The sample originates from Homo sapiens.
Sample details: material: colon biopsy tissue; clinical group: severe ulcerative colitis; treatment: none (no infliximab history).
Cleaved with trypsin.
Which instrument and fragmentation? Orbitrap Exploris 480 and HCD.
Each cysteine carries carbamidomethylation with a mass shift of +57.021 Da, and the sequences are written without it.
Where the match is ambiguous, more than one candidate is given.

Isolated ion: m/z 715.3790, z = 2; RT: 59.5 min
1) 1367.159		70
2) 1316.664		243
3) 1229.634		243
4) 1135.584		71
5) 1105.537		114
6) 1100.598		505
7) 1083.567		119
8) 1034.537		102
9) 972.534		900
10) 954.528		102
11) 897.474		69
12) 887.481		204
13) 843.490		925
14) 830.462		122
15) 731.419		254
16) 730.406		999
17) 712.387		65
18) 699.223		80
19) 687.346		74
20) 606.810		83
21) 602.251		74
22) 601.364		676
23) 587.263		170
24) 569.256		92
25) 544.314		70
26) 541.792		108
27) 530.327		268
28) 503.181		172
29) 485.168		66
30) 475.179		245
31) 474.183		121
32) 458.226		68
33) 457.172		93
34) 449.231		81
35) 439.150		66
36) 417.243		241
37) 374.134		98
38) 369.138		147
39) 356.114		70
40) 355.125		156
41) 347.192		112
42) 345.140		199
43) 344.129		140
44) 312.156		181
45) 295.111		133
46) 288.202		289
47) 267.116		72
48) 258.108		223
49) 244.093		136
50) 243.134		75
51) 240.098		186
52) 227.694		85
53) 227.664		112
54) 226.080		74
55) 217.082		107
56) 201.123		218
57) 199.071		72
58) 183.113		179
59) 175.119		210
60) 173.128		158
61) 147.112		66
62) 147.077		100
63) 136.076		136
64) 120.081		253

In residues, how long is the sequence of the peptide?
The peptide has 12 residues.

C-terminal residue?
R, that is, arginine.

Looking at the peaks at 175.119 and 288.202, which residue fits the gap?
It works out to 113.083, which fits leucine or isoleucine (L/I) (residue mass 113.084).

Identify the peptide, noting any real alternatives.
LSEQELEALELR
Assignment confidence: 0.99

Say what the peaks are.
| m/z | ion |
|---|---|
| 173.128 | a2 |
| 175.119 | y1 |
| 183.113 | b2-18 |
| 199.071 | internal-SE-18 |
| 201.123 | b2 |
| 217.082 | internal-SE |
| 240.098 | internal-EQ-18 |
| 243.134 | internal-EL |
| 258.108 | internal-EQ |
| 288.202 | y2 |
| 312.156 | b3-18 |
| 345.140 | internal-SEQ |
| 417.243 | y3 |
| 458.226 | b4 |
| 474.183 | internal-SEQE |
| 530.327 | y4 |
| 541.792 | y9-18^2 |
| 569.256 | b5-18 |
| 587.263 | b5 |
| 601.364 | y5 |
| 606.810 | y10-17^2 |
| 730.406 | y6 |
| 843.490 | y7 |
| 954.528 | y8-18 |
| 972.534 | y8 |
| 1083.567 | y9-17 |
| 1100.598 | y9 |
| 1229.634 | y10 |
| 1316.664 | y11 |

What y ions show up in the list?
y1, y2, y3, y4, y5, y6, y7, y8, y9, y10 and y11.

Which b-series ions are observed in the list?
b2, b4 and b5.

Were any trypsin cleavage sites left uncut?
None were missed.

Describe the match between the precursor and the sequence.
m/z (calc) = 715.3803; error = -1.8 ppm.